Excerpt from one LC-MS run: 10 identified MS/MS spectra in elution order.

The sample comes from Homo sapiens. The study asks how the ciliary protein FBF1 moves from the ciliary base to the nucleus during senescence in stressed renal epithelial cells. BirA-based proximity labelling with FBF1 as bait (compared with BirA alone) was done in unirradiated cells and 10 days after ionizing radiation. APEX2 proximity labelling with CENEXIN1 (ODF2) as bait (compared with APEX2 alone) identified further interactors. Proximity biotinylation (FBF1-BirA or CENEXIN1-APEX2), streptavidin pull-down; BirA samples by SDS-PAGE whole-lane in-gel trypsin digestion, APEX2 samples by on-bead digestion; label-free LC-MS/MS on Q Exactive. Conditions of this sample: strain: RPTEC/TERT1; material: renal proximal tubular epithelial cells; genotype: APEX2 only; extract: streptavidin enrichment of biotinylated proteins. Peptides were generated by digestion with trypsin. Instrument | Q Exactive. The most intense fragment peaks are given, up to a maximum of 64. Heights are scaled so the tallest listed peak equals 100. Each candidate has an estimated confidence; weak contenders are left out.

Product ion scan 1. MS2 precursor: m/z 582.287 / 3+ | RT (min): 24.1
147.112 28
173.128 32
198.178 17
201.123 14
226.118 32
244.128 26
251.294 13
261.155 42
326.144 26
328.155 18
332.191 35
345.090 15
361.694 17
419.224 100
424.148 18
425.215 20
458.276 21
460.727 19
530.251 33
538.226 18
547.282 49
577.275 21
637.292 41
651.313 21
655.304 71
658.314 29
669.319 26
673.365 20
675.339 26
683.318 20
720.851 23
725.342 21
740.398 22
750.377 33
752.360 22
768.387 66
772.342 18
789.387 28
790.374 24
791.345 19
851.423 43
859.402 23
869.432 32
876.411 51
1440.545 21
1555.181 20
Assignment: VTSHTELTSNQQSANK
Reliability: very strong
Close rivals: none close
Source protein: Adenomatous polyposis coli protein (APC, P25054); Location: 1894-1909; Protein's organism: Homo sapiens; Measured neutral mass: 1743.839 Da
Ions assigned:
147.112 28 y1
173.128 32 a2
198.178 17 none
201.123 14 b2
226.118 32 none
244.128 26 y2-NH3
251.294 13 none
261.155 42 y2
326.144 26 int TSH
328.155 18 b6(2+)
332.191 35 y3
345.090 15 none
361.694 17 none
419.224 100 y4
424.148 18 none
425.215 20 b4
458.276 21 none
460.727 19 none
530.251 33 y5-NH3
538.226 18 none
547.282 49 y5
577.275 21 none
637.292 41 b6-H2O
651.313 21 none
655.304 71 b6
658.314 29 y6-NH3
669.319 26 none
673.365 20 none
675.339 26 y6
683.318 20 none
720.851 23 none
725.342 21 none
740.398 22 none
750.377 33 b7-H2O
752.360 22 none
768.387 66 b7
772.342 18 none
789.387 28 y7
790.374 24 none
791.345 19 none
851.423 43 b8-H2O
859.402 23 none
869.432 32 b8
876.411 51 y8
1440.545 21 none
1555.181 20 none

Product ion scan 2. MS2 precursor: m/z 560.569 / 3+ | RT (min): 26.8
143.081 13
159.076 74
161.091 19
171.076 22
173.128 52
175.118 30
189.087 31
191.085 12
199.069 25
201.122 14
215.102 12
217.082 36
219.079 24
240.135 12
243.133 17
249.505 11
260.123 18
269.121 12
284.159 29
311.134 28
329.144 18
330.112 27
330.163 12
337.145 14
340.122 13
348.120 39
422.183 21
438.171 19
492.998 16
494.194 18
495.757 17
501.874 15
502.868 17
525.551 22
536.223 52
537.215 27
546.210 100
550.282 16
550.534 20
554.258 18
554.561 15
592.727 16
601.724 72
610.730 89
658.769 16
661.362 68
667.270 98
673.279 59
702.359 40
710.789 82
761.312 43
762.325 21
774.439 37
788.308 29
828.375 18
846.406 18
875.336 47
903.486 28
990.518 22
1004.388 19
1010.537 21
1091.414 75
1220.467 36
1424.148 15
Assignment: SATSLESESDHNSC(+57.02)R
Reliability: very strong
Close rivals: none close
Source protein: Rho guanine nucleotide exchange factor 28 (ARHGEF28, Q8N1W1); Location: 770-784; Protein's organism: Homo sapiens; Measured neutral mass: 1678.685 Da
Ions assigned:
143.081 13 none
159.076 74 b2
161.091 19 int TS-CO
171.076 22 int TS-H2O
173.128 52 int SL-CO
175.118 30 y1
189.087 31 int TS
191.085 12 none
199.069 25 int ES-H2O
201.122 14 int SL
215.102 12 none
217.082 36 int ES
219.079 24 none
240.135 12 none
243.133 17 int LE
249.505 11 none
260.123 18 b3
269.121 12 none
284.159 29 none
311.134 28 none
329.144 18 b4-H2O
330.112 27 none
330.163 12 int SLE
337.145 14 y5(2+)
340.122 13 int SDH
348.120 39 none
422.183 21 y3
438.171 19 y7(2+)
492.998 16 none
494.194 18 none
495.757 17 none
501.874 15 none
502.868 17 none
525.551 22 none
536.223 52 y4
537.215 27 none
546.210 100 y9(2+)
550.282 16 none
550.534 20 none
554.258 18 none
554.561 15 p-H2O(3+)
592.727 16 none
601.724 72 y10-H2O(2+)
610.730 89 y10(2+)
658.769 16 y11-NH3(2+)
661.362 68 none
667.270 98 y11(2+)
673.279 59 y5
702.359 40 none
710.789 82 y12(2+)
761.312 43 y13(2+)
762.325 21 none
774.439 37 none
788.308 29 y6
828.375 18 none
846.406 18 none
875.336 47 y7
903.486 28 none
990.518 22 none
1004.388 19 y8
1010.537 21 none
1091.414 75 y9
1220.467 36 y10
1424.148 15 none

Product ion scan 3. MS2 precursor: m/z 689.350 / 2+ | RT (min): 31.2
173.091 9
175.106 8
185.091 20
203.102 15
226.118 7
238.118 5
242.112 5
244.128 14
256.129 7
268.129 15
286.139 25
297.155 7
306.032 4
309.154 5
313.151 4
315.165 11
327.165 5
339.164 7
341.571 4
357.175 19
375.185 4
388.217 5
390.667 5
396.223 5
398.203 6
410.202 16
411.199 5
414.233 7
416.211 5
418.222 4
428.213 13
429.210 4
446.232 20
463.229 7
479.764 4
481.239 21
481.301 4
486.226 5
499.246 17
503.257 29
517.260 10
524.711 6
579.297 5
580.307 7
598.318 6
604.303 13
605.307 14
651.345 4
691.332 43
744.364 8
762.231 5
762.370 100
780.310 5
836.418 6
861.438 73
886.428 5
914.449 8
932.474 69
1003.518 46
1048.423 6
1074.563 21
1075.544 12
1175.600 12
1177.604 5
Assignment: TTTAAAVASTGPSSR
Reliability: very strong
Close rivals: none close
Source protein: Microtubule-associated protein 4 (MAP4, P27816); Location: 810-824; Protein's organism: Homo sapiens; Measured neutral mass: 1376.685 Da
Ions assigned:
173.091 9 int TA
175.106 8 a2
185.091 20 b2-H2O
203.102 15 b2
226.118 7 int TAA-H2O
238.118 5 int TGP-H2O
242.112 5 int GPS
244.128 14 int TAA
256.129 7 int TGP
268.129 15 none
286.139 25 b3-H2O
297.155 7 none
306.032 4 none
309.154 5 none
313.151 4 none
315.165 11 int TAAA
327.165 5 none
339.164 7 none
341.571 4 none
357.175 19 b4-H2O
375.185 4 b4
388.217 5 none
390.667 5 none
396.223 5 none
398.203 6 none
410.202 16 none
411.199 5 none
414.233 7 none
416.211 5 none
418.222 4 none
428.213 13 b5-H2O
429.210 4 y4-NH3
446.232 20 b5
463.229 7 none
479.764 4 none
481.239 21 none
481.301 4 none
486.226 5 y5-NH3
499.246 17 b6-H2O
503.257 29 y5
517.260 10 b6
524.711 6 none
579.297 5 y13-H2O(2+)
580.307 7 none
598.318 6 b7-H2O
604.303 13 y6
605.307 14 none
651.345 4 none
691.332 43 y7
744.364 8 y8-H2O
762.231 5 none
762.370 100 y8
780.310 5 none
836.418 6 none
861.438 73 y9
886.428 5 none
914.449 8 b11-H2O
932.474 69 b11
1003.518 46 y11
1048.423 6 none
1074.563 21 y12
1075.544 12 none
1175.600 12 y13
1177.604 5 none

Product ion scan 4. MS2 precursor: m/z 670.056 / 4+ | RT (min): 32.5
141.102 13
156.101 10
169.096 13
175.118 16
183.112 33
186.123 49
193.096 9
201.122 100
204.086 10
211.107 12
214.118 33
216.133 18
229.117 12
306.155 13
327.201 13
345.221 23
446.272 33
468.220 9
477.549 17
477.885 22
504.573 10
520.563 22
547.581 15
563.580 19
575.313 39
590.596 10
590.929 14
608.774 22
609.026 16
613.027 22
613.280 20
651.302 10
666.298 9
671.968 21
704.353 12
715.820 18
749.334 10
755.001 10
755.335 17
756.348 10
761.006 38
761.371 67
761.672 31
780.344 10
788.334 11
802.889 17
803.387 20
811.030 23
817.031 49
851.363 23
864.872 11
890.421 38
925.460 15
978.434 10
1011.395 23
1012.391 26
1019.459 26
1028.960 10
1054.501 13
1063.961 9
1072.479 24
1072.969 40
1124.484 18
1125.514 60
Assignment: EVPAHSTEVGRDHNEEEGEETGLR
Reliability: very strong
Close rivals: none close
Source protein: Leucine-rich repeat flightless-interacting protein 1 (LRRFIP1, Q32MZ4); Location: 486-509; Protein's organism: Homo sapiens; Measured neutral mass: 2676.195 Da
Ions assigned:
141.102 13 none
156.101 10 none
169.096 13 none
175.118 16 y1
183.112 33 none
186.123 49 none
193.096 9 none
201.122 100 a2
204.086 10 none
211.107 12 b2-H2O
214.118 33 none
216.133 18 none
229.117 12 b2
306.155 13 int PAH
327.201 13 none
345.221 23 y3
446.272 33 y4
468.220 9 none
477.549 17 none
477.885 22 none
504.573 10 none
520.563 22 none
547.581 15 none
563.580 19 none
575.313 39 y5
590.596 10 none
590.929 14 none
608.774 22 none
609.026 16 none
613.027 22 y22(4+)
613.280 20 y22(4+) isotope
651.302 10 none
666.298 9 none
671.968 21 none
704.353 12 y6
715.820 18 none
749.334 10 none
755.001 10 none
755.335 17 none
756.348 10 b14-H2O(2+)
761.006 38 y20(3+)
761.371 67 y7
761.672 31 none
780.344 10 none
788.334 11 none
802.889 17 none
803.387 20 none
811.030 23 none
817.031 49 y22(3+)
851.363 23 none
864.872 11 none
890.421 38 y8
925.460 15 none
978.434 10 y17(2+)
1011.395 23 none
1012.391 26 none
1019.459 26 y9
1028.960 10 y18(2+)
1054.501 13 none
1063.961 9 y19-NH3(2+)
1072.479 24 y19(2+)
1072.969 40 none
1124.484 18 none
1125.514 60 none

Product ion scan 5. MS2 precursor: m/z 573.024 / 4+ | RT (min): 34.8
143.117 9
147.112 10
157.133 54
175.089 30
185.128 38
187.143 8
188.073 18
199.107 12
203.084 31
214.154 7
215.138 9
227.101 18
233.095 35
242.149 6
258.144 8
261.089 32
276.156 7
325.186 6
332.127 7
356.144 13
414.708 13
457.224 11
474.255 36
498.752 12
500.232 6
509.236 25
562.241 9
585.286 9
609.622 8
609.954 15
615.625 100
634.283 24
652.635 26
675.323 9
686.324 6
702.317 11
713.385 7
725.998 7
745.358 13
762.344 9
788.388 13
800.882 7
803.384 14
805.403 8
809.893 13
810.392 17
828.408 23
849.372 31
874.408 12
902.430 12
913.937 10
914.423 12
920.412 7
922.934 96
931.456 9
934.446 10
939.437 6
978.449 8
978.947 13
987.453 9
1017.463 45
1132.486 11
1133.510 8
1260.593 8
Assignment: LAMEPEETKKDPASQC(+57.02)PTEK
Reliability: very strong
Close rivals: none close
Source protein: Transcription regulator protein BACH1 (BACH1, O14867); Location: 284-303; Protein's organism: Homo sapiens; Measured neutral mass: 2288.067 Da
Ions assigned:
143.117 9 none
147.112 10 y1
157.133 54 a2
175.089 30 int AM-CO
185.128 38 b2
187.143 8 none
188.073 18 none
199.107 12 int PT
203.084 31 int AM
214.154 7 none
215.138 9 none
227.101 18 int EP
233.095 35 int ME-CO
242.149 6 none
258.144 8 y2-H2O
261.089 32 int ME
276.156 7 y2
325.186 6 none
332.127 7 int AME
356.144 13 int EPE
414.708 13 none
457.224 11 b12(3+)
474.255 36 y4
498.752 12 none
500.232 6 y9-H2O(2+)
509.236 25 y9(2+)
562.241 9 none
585.286 9 int PEETK
609.622 8 none
609.954 15 none
615.625 100 y16(3+)
634.283 24 y5
652.635 26 none
675.323 9 none
686.324 6 y12-NH3(2+)
702.317 11 y18(3+)
713.385 7 int PEETKK
725.998 7 y19(3+)
745.358 13 y13(2+)
762.344 9 y6
788.388 13 none
800.882 7 y14-H2O(2+)
803.384 14 none
805.403 8 none
809.893 13 y14(2+)
810.392 17 y14(2+) isotope
828.408 23 b15(2+)
849.372 31 y7
874.408 12 y15(2+)
902.430 12 none
913.937 10 y16-H2O(2+)
914.423 12 y16-NH3(2+)
920.412 7 y8
922.934 96 y16(2+)
931.456 9 none
934.446 10 none
939.437 6 none
978.449 8 y17-H2O(2+)
978.947 13 y17-NH3(2+)
987.453 9 y17(2+)
1017.463 45 y9
1132.486 11 y10
1133.510 8 none
1260.593 8 y11

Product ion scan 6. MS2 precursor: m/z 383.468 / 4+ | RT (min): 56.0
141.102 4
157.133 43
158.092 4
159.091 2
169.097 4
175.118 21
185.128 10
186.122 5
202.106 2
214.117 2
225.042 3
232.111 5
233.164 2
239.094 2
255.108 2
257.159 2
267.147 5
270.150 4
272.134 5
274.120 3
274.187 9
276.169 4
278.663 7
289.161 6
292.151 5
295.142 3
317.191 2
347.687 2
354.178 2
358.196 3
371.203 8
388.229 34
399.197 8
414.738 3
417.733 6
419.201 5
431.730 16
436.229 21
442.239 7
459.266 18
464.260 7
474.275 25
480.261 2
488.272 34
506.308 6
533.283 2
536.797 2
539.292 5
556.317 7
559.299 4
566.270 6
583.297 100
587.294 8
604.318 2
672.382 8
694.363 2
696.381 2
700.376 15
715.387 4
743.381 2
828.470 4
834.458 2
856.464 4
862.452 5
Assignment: FKFDRPALPANVR
Reliability: very strong
Close rivals: none close
Source protein: A-kinase anchor protein 11 (AKAP11, Q9UKA4); Location: 401-413; Protein's organism: Homo sapiens; Measured neutral mass: 1529.843 Da
Ions assigned:
141.102 4 none
157.133 43 none
158.092 4 y1-NH3
159.091 2 none
169.097 4 none
175.118 21 y1
185.128 10 none
186.122 5 none
202.106 2 none
214.117 2 none
225.042 3 none
232.111 5 none
233.164 2 none
239.094 2 none
255.108 2 none
257.159 2 y2-NH3
267.147 5 none
270.150 4 y5-NH3(2+)
272.134 5 none
274.120 3 none
274.187 9 y2
276.169 4 b2
278.663 7 y5(2+)
289.161 6 none
292.151 5 none
295.142 3 none
317.191 2 none
347.687 2 b5(2+)
354.178 2 none
358.196 3 none
371.203 8 y3-NH3
388.229 34 y3
399.197 8 none
414.738 3 none
417.733 6 none
419.201 5 int FDR
431.730 16 b7(2+)
436.229 21 none
442.239 7 y4-NH3
459.266 18 y4
464.260 7 none
474.275 25 none
480.261 2 none
488.272 34 b8(2+)
506.308 6 none
533.283 2 none
536.797 2 b9(2+)
539.292 5 y5-NH3
556.317 7 y5
559.299 4 none
566.270 6 none
583.297 100 none
587.294 8 none
604.318 2 none
672.382 8 none
694.363 2 b5
696.381 2 none
700.376 15 none
715.387 4 none
743.381 2 none
828.470 4 none
834.458 2 a7
856.464 4 none
862.452 5 b7

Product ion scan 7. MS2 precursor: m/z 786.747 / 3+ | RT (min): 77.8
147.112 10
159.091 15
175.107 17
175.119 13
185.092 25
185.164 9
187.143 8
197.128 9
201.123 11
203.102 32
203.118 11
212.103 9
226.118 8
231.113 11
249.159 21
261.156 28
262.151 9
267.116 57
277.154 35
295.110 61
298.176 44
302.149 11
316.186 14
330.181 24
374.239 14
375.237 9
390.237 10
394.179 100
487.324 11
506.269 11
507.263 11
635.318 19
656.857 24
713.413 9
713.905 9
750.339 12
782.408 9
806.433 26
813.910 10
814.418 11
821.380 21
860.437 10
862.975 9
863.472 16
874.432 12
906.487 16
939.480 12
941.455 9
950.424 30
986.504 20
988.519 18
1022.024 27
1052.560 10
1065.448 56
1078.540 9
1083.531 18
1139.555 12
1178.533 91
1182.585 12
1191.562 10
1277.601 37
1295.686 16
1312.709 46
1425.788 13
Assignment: TTIAC(+57.02)SLGELPNLKEEDILNK
Reliability: very strong
Close rivals: none close
Source protein: HAUS augmin-like complex subunit 6 (HAUS6, Q7Z4H7); Location: 922-942; Protein's organism: Homo sapiens; Measured neutral mass: 2357.219 Da
Ions assigned:
147.112 10 y1
159.091 15 none
175.107 17 a2
175.119 13 none
185.092 25 b2-H2O
185.164 9 none
187.143 8 none
197.128 9 none
201.123 11 none
203.102 32 b2
203.118 11 none
212.103 9 none
226.118 8 none
231.113 11 none
249.159 21 none
261.156 28 y2
262.151 9 none
267.116 57 none
277.154 35 none
295.110 61 none
298.176 44 b3-H2O
302.149 11 none
316.186 14 b3
330.181 24 none
374.239 14 y3
375.237 9 none
390.237 10 none
394.179 100 none
487.324 11 y4
506.269 11 none
507.263 11 none
635.318 19 none
656.857 24 y11(2+)
713.413 9 none
713.905 9 none
750.339 12 none
782.408 9 none
806.433 26 y14(2+)
813.910 10 none
814.418 11 b15(2+)
821.380 21 none
860.437 10 y7
862.975 9 y15(2+)
863.472 16 y15(2+) isotope
874.432 12 none
906.487 16 y16(2+)
939.480 12 none
941.455 9 none
950.424 30 none
986.504 20 y17(2+)
988.519 18 none
1022.024 27 y18(2+)
1052.560 10 none
1065.448 56 none
1078.540 9 none
1083.531 18 none
1139.555 12 none
1178.533 91 none
1182.585 12 none
1191.562 10 none
1277.601 37 none
1295.686 16 y11-NH3
1312.709 46 y11
1425.788 13 y12
Probably co-isolated: M(+15.99)FVLDEADEMLSR, 2+, precursor 786.36. Ions: 175.119 (y1), 262.151 (y2), 295.110 (b2), 375.237 (y3), 394.179 (b3), 507.263 (b4), 635.318 (y5), 750.339 (y6), 821.380 (y7), 950.424 (y8), 1065.448 (y9), 1178.533 (y10), 1277.601 (y11)

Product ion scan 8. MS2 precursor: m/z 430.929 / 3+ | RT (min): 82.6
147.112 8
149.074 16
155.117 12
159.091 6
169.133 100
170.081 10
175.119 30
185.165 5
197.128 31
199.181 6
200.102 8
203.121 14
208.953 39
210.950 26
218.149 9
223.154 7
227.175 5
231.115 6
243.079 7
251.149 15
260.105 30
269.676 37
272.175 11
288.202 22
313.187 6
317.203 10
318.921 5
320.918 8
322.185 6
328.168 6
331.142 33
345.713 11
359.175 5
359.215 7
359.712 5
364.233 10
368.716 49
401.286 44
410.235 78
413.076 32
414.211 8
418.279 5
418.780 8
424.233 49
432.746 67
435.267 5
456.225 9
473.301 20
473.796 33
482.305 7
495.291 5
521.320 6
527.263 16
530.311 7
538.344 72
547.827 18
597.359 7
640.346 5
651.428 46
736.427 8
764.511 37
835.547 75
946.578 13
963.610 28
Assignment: PVMQALLHIIR
Reliability: strong
Close rivals: none close
Measured neutral mass: 1289.765 Da
Ions assigned:
147.112 8 none
149.074 16 none
155.117 12 none
159.091 6 none
169.133 100 a2
170.081 10 none
175.119 30 y1
185.165 5 none
197.128 31 b2
199.181 6 int LL-CO
200.102 8 int QA
203.121 14 int VM-CO
208.953 39 none
210.950 26 none
218.149 9 none
223.154 7 int LH-CO
227.175 5 int LL
231.115 6 int VM
243.079 7 none
251.149 15 int LH
260.105 30 int MQ
269.676 37 y4(2+)
272.175 11 none
288.202 22 y2
313.187 6 int QAL
317.203 10 none
318.921 5 none
320.918 8 none
322.185 6 none
328.168 6 b3
331.142 33 int MQA
345.713 11 none
359.175 5 int VMQ
359.215 7 none
359.712 5 none
364.233 10 int LLH
368.716 49 none
401.286 44 y3
410.235 78 none
413.076 32 none
414.211 8 none
418.279 5 y7(2+)
418.780 8 none
424.233 49 none
432.746 67 none
435.267 5 int ALLH
456.225 9 b4
473.301 20 none
473.796 33 y8-NH3(2+)
482.305 7 y8(2+)
495.291 5 none
521.320 6 y4-NH3
527.263 16 b5
530.311 7 none
538.344 72 y4
547.827 18 y9(2+)
597.359 7 y10(2+)
640.346 5 b6
651.428 46 y5
736.427 8 none
764.511 37 y6
835.547 75 y7
946.578 13 y8-NH3
963.610 28 y8

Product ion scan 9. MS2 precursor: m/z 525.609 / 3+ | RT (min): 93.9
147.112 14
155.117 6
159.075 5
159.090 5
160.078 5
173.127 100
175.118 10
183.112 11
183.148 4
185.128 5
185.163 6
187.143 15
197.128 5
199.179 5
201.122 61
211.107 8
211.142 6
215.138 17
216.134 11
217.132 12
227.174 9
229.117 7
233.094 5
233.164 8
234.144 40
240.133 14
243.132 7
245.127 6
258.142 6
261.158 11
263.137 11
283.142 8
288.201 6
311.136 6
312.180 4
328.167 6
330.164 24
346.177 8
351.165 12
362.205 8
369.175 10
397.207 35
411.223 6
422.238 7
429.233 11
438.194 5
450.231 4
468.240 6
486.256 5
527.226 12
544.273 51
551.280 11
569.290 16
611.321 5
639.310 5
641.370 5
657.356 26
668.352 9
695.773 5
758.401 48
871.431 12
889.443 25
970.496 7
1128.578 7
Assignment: SLEVGTVMTLFYSK
Reliability: very strong
Close rivals: none close
Source protein: 1-phosphatidylinositol 4,5-bisphosphate phosphodiesterase gamma-1 (PLCG1, P19174); Location: 28-41; Protein's organism: Homo sapiens; Measured neutral mass: 1573.805 Da
Ions assigned:
147.112 14 y1
155.117 6 none
159.075 5 int GT
159.090 5 none
160.078 5 none
173.127 100 a2
175.118 10 none
183.112 11 b2-H2O
183.148 4 none
185.128 5 none
185.163 6 none
187.143 15 int TL-CO
197.128 5 int TL-H2O
199.179 5 none
201.122 61 b2
211.107 8 int EV-H2O
211.142 6 none
215.138 17 int TL
216.134 11 y2-H2O
217.132 12 none
227.174 9 none
229.117 7 int EV
233.094 5 int MT
233.164 8 int LF-CO
234.144 40 y2
240.133 14 int VGT-H2O
243.132 7 int LE
245.127 6 none
258.142 6 int VGT
261.158 11 int LF
263.137 11 none
283.142 8 int FY-CO
288.201 6 none
311.136 6 int FY
312.180 4 none
328.167 6 int MTL-H2O
330.164 24 b3
346.177 8 int MTL
351.165 12 none
362.205 8 int TLF
369.175 10 none
397.207 35 y3
411.223 6 b4-H2O
422.238 7 none
429.233 11 b4
438.194 5 none
450.231 4 none
468.240 6 b5-H2O
486.256 5 b5
527.226 12 none
544.273 51 y4
551.280 11 none
569.290 16 b6-H2O
611.321 5 none
639.310 5 none
641.370 5 none
657.356 26 y5
668.352 9 b7-H2O
695.773 5 none
758.401 48 y6
871.431 12 y7-H2O
889.443 25 y7
970.496 7 y8-H2O
1128.578 7 y10-H2O

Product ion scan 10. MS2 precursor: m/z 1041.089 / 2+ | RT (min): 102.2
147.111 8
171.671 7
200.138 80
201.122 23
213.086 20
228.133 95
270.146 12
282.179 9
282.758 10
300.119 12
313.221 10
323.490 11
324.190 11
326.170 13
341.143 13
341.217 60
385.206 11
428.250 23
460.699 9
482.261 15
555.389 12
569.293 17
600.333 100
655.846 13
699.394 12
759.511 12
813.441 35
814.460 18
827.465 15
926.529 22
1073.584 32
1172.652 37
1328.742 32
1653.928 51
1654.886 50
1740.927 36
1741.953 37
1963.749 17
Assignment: NLISPDLGVVFLNVPENLK
Reliability: very strong
Close rivals: none close
Source protein: Microtubule-associated protein 1B (MAP1B, P46821); Location: 348-366; Protein's organism: Homo sapiens; Measured neutral mass: 2080.163 Da
Ions assigned:
147.111 8 y1
171.671 7 none
200.138 80 a2
201.122 23 int IS
213.086 20 int PD
228.133 95 b2
270.146 12 none
282.179 9 none
282.758 10 none
300.119 12 int SPD
313.221 10 a3
323.490 11 none
324.190 11 b3-NH3
326.170 13 int PDL
341.143 13 int PEN
341.217 60 b3
385.206 11 int DLGV
428.250 23 b4
460.699 9 none
482.261 15 int PDLGV
555.389 12 none
569.293 17 none
600.333 100 y5
655.846 13 none
699.394 12 y6
759.511 12 none
813.441 35 y7
814.460 18 none
827.465 15 y15(2+)
926.529 22 y8
1073.584 32 y9
1172.652 37 y10
1328.742 32 y12
1653.928 51 y15
1654.886 50 none
1740.927 36 y16
1741.953 37 none
1963.749 17 none